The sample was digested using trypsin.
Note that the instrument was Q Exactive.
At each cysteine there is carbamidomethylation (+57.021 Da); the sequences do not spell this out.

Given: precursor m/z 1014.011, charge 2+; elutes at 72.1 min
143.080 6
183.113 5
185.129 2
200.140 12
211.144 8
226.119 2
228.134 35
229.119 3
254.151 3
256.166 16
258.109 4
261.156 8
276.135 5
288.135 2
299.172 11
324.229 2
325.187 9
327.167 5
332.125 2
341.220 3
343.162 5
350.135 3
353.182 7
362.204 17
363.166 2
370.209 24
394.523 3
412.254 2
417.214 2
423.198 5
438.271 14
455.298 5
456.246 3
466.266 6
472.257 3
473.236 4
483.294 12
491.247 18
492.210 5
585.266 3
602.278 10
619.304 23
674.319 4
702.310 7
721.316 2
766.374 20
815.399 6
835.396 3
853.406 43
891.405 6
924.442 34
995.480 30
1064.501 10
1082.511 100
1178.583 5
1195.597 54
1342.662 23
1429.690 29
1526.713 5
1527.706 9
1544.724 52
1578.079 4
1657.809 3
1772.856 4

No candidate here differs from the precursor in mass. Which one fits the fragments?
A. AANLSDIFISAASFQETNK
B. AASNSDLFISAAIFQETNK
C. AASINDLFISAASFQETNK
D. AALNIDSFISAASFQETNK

D; AALNIDSFISAASFQETNK.

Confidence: very high
Peak assignments: {"1082.511": "y10", "1195.597": "y11", "1544.724": "y14", "853.406": "y7", "228.134": "int(LN)", "924.442": "y8", "995.480": "y9", "1429.690": "y13", "370.209": "b4", "1342.662": "y12", "619.304": "y5", "766.374": "y6", "491.247": "y4", "362.204": "y3", "256.166": "b3", "483.294": "b5", "200.140": "int(LN-CO)", "299.172": "int(ALN)", "602.278": "y5-NH3", "1064.501": "y10-H2O", "1527.706": "y14-NH3", "261.156": "y2", "353.182": "b4-NH3", "143.080": "b2", "466.266": "b5-NH3", "815.399": "b8-NH3", "343.162": "int(NID)", "455.298": "a5", "1526.713": "y14-H2O", "492.210": "int(SFQE)", "276.135": "int(FQ)", "258.109": "int(QE)", "473.236": "y4-H2O", "1657.809": "y15", "456.246": "int(LNID)", "229.119": "int(ID)", "835.396": "y7-H2O", "341.220": "int(LNI)", "350.135": "int(DSF)", "185.129": "int(AL)", "332.125": "int(DSF-H2O)", "412.254": "int(ALNI)", "363.166": "int(SFQ)"}